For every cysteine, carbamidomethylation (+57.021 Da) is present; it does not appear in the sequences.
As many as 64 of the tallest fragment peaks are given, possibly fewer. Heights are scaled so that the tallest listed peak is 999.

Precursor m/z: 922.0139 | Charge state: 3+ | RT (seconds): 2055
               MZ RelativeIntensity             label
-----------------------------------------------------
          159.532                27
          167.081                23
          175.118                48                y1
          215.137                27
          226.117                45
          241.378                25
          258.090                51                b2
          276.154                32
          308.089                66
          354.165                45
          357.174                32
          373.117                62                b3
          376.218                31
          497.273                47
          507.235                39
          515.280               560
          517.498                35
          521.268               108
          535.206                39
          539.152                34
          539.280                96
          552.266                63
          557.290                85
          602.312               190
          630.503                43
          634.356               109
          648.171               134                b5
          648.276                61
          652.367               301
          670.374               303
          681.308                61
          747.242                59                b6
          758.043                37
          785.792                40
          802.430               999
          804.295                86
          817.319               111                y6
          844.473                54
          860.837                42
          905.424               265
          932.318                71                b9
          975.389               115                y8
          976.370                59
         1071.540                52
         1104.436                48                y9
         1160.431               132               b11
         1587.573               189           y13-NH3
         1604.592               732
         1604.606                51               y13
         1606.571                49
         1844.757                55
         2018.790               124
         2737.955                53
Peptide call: PCDCDVGGALDPQCDEGTGQCHCR, 0.90
Modified residues: only the fixed ones
Elemental formula: C104H162N36O43S5
Calculated mass: 2763.0200 Da
Share of listed intensity explained: 17%
Bond coverage: 10 of 23
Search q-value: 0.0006
Protein: Laminin subunit beta-2 (LAMB2, P55268)
Residues: 521-544
Protein's organism: Homo sapiens
Measured neutral mass: 2763.020 Da

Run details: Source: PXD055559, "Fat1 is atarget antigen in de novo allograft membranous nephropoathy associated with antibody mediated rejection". Species of origin: Homo sapiens. The digesting enzyme was trypsin. Spectra were acquired on Q Exactive.